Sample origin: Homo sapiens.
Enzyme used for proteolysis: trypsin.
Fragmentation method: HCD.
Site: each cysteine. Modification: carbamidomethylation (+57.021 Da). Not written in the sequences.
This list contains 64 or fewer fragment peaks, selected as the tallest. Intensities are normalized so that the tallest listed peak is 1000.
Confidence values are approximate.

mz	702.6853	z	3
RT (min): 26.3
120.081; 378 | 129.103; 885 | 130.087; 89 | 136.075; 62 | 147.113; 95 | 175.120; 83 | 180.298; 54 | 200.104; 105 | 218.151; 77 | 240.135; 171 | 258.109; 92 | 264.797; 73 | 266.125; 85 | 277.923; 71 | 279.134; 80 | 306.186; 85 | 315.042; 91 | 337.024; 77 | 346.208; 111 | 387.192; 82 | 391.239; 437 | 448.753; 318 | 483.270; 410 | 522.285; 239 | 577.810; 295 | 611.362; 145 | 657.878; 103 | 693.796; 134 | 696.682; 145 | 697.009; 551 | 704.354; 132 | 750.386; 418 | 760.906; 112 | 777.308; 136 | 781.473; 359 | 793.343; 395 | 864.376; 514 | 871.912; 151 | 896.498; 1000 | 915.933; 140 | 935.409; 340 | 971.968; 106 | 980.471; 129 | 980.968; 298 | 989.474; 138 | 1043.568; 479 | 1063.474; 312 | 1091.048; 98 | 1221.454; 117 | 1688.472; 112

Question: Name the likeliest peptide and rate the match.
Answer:
  KEEGYGEAAQFDGLKHQAK (99%)

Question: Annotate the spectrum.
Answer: 120.081 is Imm-F; 129.103 is y1-H2O; 130.087 is y1-NH3; 136.075 is Imm-Y; 147.113 is y1; 200.104 is AQ internal; 218.151 is y2; 240.135 is b2-H2O; 258.109 is GEA internal; 266.125 is HQ internal; 306.186 is y5²⁺; 346.208 is y3; 387.192 is b3; 391.239 is y7²⁺; 448.753 is y8²⁺; 483.270 is y4; 522.285 is y9²⁺; 577.810 is y10-NH3²⁺; 611.362 is y5; 696.682 is precursor-H2O³⁺; 697.009 is precursor-NH3³⁺; 750.386 is y14²⁺; 781.473 is y7; 793.343 is b7; 864.376 is b8; 871.912 is b16-H2O²⁺; 896.498 is y8; 935.409 is b9; 980.471 is b18²⁺; 980.968 is y18-NH3²⁺; 989.474 is y18²⁺; 1043.568 is y9; 1063.474 is b10

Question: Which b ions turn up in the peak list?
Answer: b3, b7, b8, b9, b10 and b18.

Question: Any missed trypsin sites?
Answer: Yes, 2: after K1 and K15.